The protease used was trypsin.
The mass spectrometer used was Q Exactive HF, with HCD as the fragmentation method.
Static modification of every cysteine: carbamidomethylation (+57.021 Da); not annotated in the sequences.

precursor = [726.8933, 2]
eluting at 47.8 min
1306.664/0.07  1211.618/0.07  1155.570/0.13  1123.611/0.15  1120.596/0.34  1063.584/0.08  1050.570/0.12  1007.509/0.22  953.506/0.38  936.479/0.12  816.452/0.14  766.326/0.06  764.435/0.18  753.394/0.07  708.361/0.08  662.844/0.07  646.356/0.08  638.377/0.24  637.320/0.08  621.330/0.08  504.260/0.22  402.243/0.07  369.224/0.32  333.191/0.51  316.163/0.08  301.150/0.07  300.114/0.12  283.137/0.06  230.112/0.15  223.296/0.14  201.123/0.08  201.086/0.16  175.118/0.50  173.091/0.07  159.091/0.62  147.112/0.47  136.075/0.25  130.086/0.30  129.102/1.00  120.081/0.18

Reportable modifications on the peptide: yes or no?
The answer is no.

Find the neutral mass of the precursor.
1451.772 Da, i.e. (m/z − 1.00728) × 2.

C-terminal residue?
Lysine (K)

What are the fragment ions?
{"147.112": "y1", "333.191": "y2", "646.356": "y5", "816.452": "y7", "953.506": "y8", "1211.618": "y10", "662.844": "y11(2+)", "637.320": "b5", "708.361": "b6", "936.479": "b8", "1007.509": "b9", "504.260": "b9(2+)", "1120.596": "b10", "1306.664": "b11", "129.102": "y1-18", "130.086": "y1-17", "316.163": "y2-17", "173.091": "int(EA-28)", "201.086": "int(EA)", "159.091": "imm(W)"}

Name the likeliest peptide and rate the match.
1) KLEEHAVEALWK (99%)

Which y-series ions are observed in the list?
y1, y2, y5, y7, y8, y10 and y11.

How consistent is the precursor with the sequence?
The error is -3.6 ppm relative to the theoretical m/z of 726.8959.

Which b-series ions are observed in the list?
b5, b6, b8, b9, b10 and b11.